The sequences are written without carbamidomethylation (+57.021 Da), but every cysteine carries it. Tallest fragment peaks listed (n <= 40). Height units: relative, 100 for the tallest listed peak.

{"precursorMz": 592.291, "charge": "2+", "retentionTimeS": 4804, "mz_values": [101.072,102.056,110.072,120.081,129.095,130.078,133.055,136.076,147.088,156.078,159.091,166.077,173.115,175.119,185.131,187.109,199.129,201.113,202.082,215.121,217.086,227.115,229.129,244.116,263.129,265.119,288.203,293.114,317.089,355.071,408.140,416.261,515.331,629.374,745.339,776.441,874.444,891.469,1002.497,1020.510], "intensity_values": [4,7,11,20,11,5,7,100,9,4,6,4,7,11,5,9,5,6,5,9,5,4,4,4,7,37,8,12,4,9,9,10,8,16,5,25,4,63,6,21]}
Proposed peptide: YEDFNVQLR
Reliability: 0.99
Runners-up: none
Elemental formula: C53H78N14O17
Share of listed intensity explained: 71%
Bonds covered: 8 of 8
Peptide ends: one end was not made by the enzyme
Order not fixed by the main ion series: none
Ion assignments:
imm(Q): 101.072
imm(E): 102.056
imm(F): 120.081
imm(Y): 136.076
y1: 175.119
a2: 265.119
y2: 288.203
b2: 293.114
b3: 408.140
y3: 416.261
y4: 515.331
y5: 629.374
y6: 776.441
y7-NH3: 874.444
y7: 891.469
y8-H2O: 1002.497
y8: 1020.510

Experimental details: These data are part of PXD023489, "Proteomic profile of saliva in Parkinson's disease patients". Derived from Homo sapiens. Conditions of this sample: material: saliva. Peptides were generated by digestion with trypsin. The peptides were measured on Q Exactive.